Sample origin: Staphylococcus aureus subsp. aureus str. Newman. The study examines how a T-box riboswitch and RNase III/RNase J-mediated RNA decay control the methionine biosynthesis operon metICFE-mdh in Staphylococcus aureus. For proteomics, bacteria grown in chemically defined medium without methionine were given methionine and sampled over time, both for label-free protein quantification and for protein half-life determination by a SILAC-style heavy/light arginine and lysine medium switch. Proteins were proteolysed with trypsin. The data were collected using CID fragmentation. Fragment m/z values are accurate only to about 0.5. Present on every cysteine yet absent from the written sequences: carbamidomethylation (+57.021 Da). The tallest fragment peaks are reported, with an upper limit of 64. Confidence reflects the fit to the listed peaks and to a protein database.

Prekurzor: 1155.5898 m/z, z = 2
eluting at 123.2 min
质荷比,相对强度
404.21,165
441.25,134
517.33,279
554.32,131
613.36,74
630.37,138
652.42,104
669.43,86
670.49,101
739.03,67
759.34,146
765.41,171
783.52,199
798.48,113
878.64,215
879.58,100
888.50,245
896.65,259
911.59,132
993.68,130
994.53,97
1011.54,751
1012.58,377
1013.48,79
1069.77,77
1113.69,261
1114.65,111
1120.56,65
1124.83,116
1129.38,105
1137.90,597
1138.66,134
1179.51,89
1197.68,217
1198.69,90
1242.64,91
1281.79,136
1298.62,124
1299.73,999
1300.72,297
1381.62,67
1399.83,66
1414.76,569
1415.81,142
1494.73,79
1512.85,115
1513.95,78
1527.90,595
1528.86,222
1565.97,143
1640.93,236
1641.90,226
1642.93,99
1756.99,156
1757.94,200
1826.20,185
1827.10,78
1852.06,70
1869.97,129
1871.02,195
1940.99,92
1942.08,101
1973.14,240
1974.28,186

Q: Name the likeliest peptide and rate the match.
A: HTVFGQIIDGETTLEDIANTK(+8) (99%)

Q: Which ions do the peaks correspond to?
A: 441.25 = y4, 554.32 = y5, 652.42 = b6-H2O or y6-NH3, 669.43 = y6, 670.49 = b6, 765.41 = b7-H2O, 783.52 = b7, 798.48 = y7, 878.64 = b8-H2O, 896.65 = b8, 911.59 = y8, 993.68 = b9-H2O, 1011.54 = b9, 1069.77 = b20-H2O 2+, 1113.69 = y10, 1114.65 = y10 13C, 1197.68 = b11, 1198.69 = b11 13C, 1242.64 = y11, 1281.79 = b12-NH3 or y12-H2O, 1298.62 = b12, 1299.73 = y12, 1300.72 = y12 13C, 1381.62 = b13-H2O, 1399.83 = b13, 1414.76 = y13, 1415.81 = y13 13C, 1494.73 = b14-H2O, 1512.85 = b14, 1513.95 = b14 13C, 1527.90 = y14, 1528.86 = y14 13C, 1640.93 = y15, 1756.99 = b16, 1757.94 = b16 13C, 1852.06 = b17-H2O, 1869.97 = b17, 1940.99 = b18, 1942.08 = b18 13C, 1973.14 = y18, 1974.28 = y18 13C

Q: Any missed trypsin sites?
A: None present.

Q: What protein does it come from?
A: Putative peptidyl-prolyl cis-trans isomerase (SAV0954, Q99VD4), residues 157 to 177.

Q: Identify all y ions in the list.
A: y4, y5, y6, y7, y8, y10, y11, y12, y13, y14, y15 and y18.